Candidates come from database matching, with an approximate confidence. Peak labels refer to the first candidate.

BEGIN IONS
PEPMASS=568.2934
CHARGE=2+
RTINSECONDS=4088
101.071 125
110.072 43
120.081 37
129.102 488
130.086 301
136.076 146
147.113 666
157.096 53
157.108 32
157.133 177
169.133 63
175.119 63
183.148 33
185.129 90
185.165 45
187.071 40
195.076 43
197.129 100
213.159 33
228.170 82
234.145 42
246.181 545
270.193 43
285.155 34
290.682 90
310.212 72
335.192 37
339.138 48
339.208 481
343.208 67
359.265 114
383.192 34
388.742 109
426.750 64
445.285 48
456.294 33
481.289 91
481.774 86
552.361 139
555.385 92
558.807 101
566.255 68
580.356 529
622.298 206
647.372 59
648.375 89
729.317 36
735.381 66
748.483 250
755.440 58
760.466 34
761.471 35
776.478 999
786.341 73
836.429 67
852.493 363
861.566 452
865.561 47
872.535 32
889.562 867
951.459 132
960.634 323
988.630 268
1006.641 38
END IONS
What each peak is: {"y1-18": 157.108, "a2": 157.133, "y1": 175.119, "b2": 185.129, "b4-18": 383.192, "y5": 622.298, "y6": 735.381, "y7": 836.429, "y8": 951.459}
Call: ALDTISSIC[+57.0215]R (highly likely)
Modified residues: carbamidomethylation on C9; Theoretical neutral mass: 1134.5703 Da; Bonds covered: 5 of 9; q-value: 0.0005; Neutral mass: 1134.572 Da; Order not fixed by the main ion series: A1-L2, S6-C9

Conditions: Enzymatic digestion was performed using trypsin. Dissociation method: HCD.